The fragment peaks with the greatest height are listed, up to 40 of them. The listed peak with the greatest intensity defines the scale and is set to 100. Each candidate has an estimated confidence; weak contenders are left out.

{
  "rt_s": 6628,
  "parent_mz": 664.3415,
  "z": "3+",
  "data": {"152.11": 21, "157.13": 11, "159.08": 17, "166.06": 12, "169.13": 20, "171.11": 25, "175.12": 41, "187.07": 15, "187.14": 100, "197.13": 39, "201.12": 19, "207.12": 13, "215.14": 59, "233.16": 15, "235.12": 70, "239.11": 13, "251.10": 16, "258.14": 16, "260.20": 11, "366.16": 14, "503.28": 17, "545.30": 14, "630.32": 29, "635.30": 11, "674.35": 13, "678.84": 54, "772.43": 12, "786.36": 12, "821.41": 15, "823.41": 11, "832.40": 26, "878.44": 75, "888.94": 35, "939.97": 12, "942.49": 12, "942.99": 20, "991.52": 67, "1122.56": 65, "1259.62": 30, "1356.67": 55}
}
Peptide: LTLGSYPHMLGFEQLER (confidence 99%)
PTMs: none
Taxon: Ruegeria pomeroyi
What each peak is: LG internal 171.11, y1 175.12, a2 187.14, b2-H2O 197.13, PH-CO internal 207.12, b2 215.14, PH internal 235.12, SY internal 251.10, LGS internal 258.14, PHM internal 366.16, y4 545.30, y10++ 630.32, y5 674.35, y11++ 678.84, y6 821.41, y14++ 832.40, y7 878.44, y15++ 888.94, y8 991.52, y9 1122.56, y10 1259.62, y11 1356.67

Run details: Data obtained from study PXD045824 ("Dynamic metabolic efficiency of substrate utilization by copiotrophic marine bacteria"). Organisms in this study: Alteromonas macleodii and Ruegeria pomeroyi DSS-3. Two copiotrophic marine bacteria, Ruegeria pomeroyi DSS-3 and Alteromonas macleodii MIT1002, were grown in batch culture on glucose, acetate, or both at equal carbon equivalents. Growth, uptake, respiration and gene and protein expression were followed through the growth cycle to understand determinants of bacterial growth and carbon use efficiency. Proteomes of biological triplicates were measured by label-free LC-MS/MS. The sample: strain: DSS-3; material: cells; medium: glucose + acetate. The protein sample was treated with trypsin for digestion. The instrument in this experiment was Orbitrap Fusion.